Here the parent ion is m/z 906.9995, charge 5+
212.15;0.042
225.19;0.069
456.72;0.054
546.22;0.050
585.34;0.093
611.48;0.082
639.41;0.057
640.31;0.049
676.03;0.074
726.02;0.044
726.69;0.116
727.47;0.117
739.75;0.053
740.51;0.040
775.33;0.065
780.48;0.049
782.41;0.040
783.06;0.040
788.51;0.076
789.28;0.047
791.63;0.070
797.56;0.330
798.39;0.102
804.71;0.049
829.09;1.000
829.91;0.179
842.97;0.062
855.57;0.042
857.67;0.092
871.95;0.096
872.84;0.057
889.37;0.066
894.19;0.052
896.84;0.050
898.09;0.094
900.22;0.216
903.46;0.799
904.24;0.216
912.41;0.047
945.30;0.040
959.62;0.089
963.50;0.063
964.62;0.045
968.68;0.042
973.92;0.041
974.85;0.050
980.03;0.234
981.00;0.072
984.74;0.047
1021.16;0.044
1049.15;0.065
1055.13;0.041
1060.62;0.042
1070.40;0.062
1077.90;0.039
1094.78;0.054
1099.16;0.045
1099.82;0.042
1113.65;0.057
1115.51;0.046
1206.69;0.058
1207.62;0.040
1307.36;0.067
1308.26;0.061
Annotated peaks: 225.19: b2, 456.72: y7^2, 546.22: y4, 585.34: y10^2, 611.48: b11^2, 775.33: y6, 797.56: b14^2, 871.95: y23^3, 898.09: b24^3, 903.46: precursor-H2O^5, 912.41: y7, 959.62: b17^2, 980.03: y26^3, 1070.40: y9, 1206.69: y21^2
Top candidate: HSQGLRDQGNQEQDPNISNGEEEEEKEPGEVGTHNDNQER as its M+1 isotope
Confidence in the match: 0.35
Next best: HSQGLRDQGNQEQDPNISN[Deamidated]GEEEEEKEPGEVGTHNDNQER [0.20]; HSQGLRDQGNQEQDPN[Deamidated]ISNGEEEEEKEPGEVGTHNDNQER [0.10]; HSQ[Deamidated]GLRDQGNQEQDPNISNGEEEEEKEPGEVGTHNDNQER [0.05]; none of these [0.30]
Measured neutral mass: 4529.961 Da (M+1 peak)

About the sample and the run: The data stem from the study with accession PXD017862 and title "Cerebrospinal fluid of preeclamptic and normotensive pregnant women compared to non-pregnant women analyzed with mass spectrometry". The material is from Homo sapiens. Recorded for this sample: material: cerebrospinal fluid; clinical group: non-pregnant. For digestion, trypsin was used. Mass spectrometer Orbitrap Fusion Lumos, fragmentation HCD. MS2 resolution: low (0.5 m/z tolerance).